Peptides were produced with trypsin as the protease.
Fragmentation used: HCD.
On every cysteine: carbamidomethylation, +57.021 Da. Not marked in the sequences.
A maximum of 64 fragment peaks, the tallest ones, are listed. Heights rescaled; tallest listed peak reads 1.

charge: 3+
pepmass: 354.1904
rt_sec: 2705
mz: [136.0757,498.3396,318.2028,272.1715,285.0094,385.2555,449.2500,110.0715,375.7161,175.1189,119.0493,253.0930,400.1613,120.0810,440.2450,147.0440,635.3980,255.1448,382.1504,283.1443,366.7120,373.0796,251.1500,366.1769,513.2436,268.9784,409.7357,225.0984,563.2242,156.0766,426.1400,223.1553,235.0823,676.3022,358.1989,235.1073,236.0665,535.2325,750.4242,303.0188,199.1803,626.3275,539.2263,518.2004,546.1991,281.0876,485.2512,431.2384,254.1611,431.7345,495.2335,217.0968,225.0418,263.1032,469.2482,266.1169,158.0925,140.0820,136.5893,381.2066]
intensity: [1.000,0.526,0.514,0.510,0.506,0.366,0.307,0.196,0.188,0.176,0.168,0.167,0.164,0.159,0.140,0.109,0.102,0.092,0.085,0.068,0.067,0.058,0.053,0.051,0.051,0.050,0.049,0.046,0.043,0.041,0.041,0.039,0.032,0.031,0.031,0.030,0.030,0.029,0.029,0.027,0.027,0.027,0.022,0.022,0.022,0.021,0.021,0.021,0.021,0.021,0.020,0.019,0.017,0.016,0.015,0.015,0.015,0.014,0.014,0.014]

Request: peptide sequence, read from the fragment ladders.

Precursor m/z 354.1904, charge 3+, neutral mass 1059.549 Da.

y-ion ladder, read starting at the C-terminus, from H2O plus a proton (19.018):
y1 175.1189: +156.1011 = R
y2 272.1715: +97.0526 = P
y3 385.2555: +113.0840 = L/I
y4 498.3396: +113.0841 = L/I
y5 635.3980: +137.0584 = H
y6 750.4242: +115.0262 = D
Remainder from the last y ion to MH+: 310.13 = a gap that fits F + Y (order open)

b series from the N-terminal end, starting value H+ (1.007):
b ion 563.2242: +562.2169 = a gap, not read here
b ion 676.3022: +113.0780 = L/I
The gap from the last b ion to the whole peptide (MH+, less water) is 366.24, which corresponds to a gap, not read here

These steps get as far as [310.13]DHLLPR, leaving the gaps open. L = Leu or Ile.

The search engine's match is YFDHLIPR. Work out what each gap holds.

Gap 310.13 -> YF (310.132)
Its calculated mass is 1059.550 Da, and the precursor gives 1059.549.

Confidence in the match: high
Annotated peaks: 110.0715 immonium H; 120.0810 immonium F; 136.0757 immonium Y; 136.5893 y2++; 158.0925 y1-NH3; 175.1189 y1; 223.1553 int. HL-CO; 225.0984 int. DH-CO; 235.1073 int. FD-CO; 251.1500 int. HL; 253.0930 int. DH; 254.1611 y2-H2O; 255.1448 y2-NH3; 263.1032 int. FD; 272.1715 y2; 283.1443 a2; 318.2028 y5++; 366.1769 int. DHL; 366.7120 y6-H2O++; 375.7161 y6++; 385.2555 y3; 400.1613 int. FDH; 440.2450 y7-H2O++; 449.2500 y7++; 498.3396 y4; 513.2436 int. FDHL; 535.2325 a4; 563.2242 b4; 635.3980 y5; 676.3022 b5; 750.4242 y6